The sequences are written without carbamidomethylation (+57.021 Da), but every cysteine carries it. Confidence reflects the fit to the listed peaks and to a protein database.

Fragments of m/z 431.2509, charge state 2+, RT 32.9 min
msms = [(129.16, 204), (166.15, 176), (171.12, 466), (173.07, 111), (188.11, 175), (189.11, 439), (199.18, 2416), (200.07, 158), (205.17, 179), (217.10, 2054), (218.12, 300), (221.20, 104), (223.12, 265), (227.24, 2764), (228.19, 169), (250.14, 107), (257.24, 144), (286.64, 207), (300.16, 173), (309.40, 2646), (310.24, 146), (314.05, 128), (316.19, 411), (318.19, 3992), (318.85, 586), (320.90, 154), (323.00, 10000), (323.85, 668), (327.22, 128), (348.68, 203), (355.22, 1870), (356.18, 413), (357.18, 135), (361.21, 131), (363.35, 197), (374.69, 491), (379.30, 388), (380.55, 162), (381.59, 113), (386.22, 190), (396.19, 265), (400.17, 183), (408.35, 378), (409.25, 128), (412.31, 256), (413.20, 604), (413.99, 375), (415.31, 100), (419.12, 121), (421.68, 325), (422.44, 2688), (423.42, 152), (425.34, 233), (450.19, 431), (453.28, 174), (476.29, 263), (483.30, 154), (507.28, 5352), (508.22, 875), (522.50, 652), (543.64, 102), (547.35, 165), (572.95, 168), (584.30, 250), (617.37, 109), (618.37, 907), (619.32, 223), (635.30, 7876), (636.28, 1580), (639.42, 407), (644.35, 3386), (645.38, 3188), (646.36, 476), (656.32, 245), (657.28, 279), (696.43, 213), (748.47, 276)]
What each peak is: 223.12: y2 +GF, 379.30: y3 +R, 450.19: y4 +A, 507.28: y5 +G, 635.30: y6 +Q, 318.19: y6^2+, 748.47: y7 +L, 374.69: y7^2+, 227.24: b2 +LL, 355.22: b3 +Q, 412.31: b4 +G, 639.42: b6 +AR, 696.43: b7 +G, 618.37: y6-NH3, 199.18: a2, 422.44: p-H2O^2+, 356.18: b3 isotope, 508.22: y5 isotope, 619.32: y6-NH3 isotope, 636.28: y6 isotope
Peptide call: LLQGARGF
ID confidence: 99%
Theoretical neutral mass: 860.4868 Da
Bonds covered: 7 of 7
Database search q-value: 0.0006
Protein: Monocyte differentiation antigen CD14 (CD14, P08571)

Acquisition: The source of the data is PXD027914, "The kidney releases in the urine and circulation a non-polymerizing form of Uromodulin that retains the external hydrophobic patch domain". Material from Homo sapiens was analysed. The sample: method: Orbitrap Fusion Lumos, chymotrypsin digest, CID. Digestion: chymotrypsin. Peptides were fragmented with CID. Fragments were measured at unit resolution, so match them within 0.5 m/z.